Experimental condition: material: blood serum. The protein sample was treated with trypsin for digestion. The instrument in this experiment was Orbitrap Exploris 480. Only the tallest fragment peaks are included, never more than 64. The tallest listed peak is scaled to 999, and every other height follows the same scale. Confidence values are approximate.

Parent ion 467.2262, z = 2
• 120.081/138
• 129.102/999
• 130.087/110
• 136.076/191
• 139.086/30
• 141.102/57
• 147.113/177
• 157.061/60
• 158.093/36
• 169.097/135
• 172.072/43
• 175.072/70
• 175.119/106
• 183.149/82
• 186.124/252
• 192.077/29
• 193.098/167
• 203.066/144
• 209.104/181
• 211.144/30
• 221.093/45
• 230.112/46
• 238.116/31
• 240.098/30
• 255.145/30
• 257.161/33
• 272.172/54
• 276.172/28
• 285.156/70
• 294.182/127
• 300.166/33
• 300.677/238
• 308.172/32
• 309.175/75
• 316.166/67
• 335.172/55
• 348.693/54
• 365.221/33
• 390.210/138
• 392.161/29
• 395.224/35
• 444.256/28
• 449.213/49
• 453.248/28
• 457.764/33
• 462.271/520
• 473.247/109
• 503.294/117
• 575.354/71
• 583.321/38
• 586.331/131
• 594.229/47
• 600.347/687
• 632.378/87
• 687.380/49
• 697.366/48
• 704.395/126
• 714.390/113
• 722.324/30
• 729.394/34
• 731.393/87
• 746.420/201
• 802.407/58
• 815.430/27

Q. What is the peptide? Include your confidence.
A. SDMPITNR
Estimated confidence: confident, 98%
Next best: none in contention

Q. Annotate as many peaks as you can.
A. y(1)-NH3 at 158.093, a(2) at 175.072, y(1) at 175.119, b(2) at 203.066, y(5)++ at 300.677, y(3) at 390.210, y(4) at 503.294, y(5)-NH3 at 583.321, y(5) at 600.347, y(6) at 731.393
Apparently also in the isolation window: GKNGIPAFK, 2+, precursor 466.27. Ions: y(1) at 147.113, b(2) at 186.124, y(2) at 294.182, b(3) at 300.166, y(3) at 365.221, y(4) at 462.271, y(5) at 575.354, y(6) at 632.378, y(7) at 746.420